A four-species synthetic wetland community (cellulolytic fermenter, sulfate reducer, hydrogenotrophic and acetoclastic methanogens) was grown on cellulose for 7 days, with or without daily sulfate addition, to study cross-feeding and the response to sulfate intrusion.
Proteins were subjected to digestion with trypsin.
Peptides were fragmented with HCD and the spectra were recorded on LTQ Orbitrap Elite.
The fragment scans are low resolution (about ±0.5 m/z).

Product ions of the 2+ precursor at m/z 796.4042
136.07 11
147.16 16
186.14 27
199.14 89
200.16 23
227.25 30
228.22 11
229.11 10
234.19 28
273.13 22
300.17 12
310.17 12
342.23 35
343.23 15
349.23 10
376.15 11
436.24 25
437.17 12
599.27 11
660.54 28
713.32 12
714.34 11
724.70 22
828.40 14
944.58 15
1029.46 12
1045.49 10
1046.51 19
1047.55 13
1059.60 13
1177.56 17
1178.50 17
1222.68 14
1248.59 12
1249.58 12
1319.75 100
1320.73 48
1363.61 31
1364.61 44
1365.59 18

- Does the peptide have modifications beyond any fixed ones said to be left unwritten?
  The answer is no.

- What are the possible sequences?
  SGKPYDFTTLTAYK
Probability correct: 0.99

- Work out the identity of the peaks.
  - 136.07: immonium Y
- 147.16: y1
- 273.13: b3
- 310.17: y2
- 342.23: a4
- 660.54: y11²⁺
- 724.70: y12²⁺
- 944.58: y8
- 1059.60: y9
- 1222.68: y10
- 1319.75: y11
- 1320.73: y11 isotope

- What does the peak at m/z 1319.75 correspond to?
  That peak, m/z 1319.75, is y11: the last 11 residues (PYDFTTLTAYK), charge 1+.

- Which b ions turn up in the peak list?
  b3.

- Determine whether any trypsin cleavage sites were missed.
  The peptide contains none.